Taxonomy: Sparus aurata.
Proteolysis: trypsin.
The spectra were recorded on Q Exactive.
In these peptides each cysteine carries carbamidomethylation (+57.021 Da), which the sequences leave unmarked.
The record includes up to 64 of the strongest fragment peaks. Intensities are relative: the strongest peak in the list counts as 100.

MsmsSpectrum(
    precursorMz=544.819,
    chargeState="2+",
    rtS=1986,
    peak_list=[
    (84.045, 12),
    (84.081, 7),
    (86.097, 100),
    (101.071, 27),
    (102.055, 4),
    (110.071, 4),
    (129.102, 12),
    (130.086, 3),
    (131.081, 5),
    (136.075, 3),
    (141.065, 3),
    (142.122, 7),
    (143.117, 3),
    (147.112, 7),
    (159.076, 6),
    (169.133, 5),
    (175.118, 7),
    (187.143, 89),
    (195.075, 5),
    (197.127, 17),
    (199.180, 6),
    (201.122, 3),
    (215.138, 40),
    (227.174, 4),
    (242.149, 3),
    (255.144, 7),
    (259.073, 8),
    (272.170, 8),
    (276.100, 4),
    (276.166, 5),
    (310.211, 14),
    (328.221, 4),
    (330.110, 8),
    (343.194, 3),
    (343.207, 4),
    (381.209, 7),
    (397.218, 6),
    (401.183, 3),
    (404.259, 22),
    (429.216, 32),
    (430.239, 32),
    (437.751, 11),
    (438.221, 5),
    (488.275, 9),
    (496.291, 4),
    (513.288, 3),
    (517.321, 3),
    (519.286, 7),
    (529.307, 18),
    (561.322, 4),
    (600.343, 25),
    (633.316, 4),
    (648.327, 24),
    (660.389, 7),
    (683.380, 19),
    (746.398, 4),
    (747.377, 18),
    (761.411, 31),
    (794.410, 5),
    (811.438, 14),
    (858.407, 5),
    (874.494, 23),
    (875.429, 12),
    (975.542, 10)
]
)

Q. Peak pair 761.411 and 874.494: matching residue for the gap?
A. Gap 113.083: leucine or isoleucine (L/I), residue mass 113.084.

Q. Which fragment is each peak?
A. [(147.112, "y1 +K"), (404.259, "y3 +TR"), (519.286, "y4 +D"), (648.327, "y5 +E"), (761.411, "y6 +L"), (381.209, "y6 2+"), (874.494, "y7 +I"), (437.751, "y7 2+"), (975.542, "y8 +T"), (488.275, "y8 2+"), (215.138, "b2 +IT"), (328.221, "b3 +I"), (129.102, "y1-H2O"), (130.086, "y1-NH3"), (197.127, "b2-H2O"), (310.211, "b3-H2O"), (187.143, "a2"), (199.180, "internal IL-CO"), (227.174, "internal IL"), (84.045, "imm E-H2O"), (84.081, "imm K-NH3"), (86.097, "imm L/I"), (102.055, "imm E")]

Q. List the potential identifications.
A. ITILEDTRK
Est. probability: 0.99
Probable second peptide in the scan: TLQM(+15.99)AVSAPR/2 at m/z 545.29, with y1 175.118, y2 272.170, b3 343.194, y3 343.207, y4 430.239, y5 529.307, y6 600.343, y7 747.377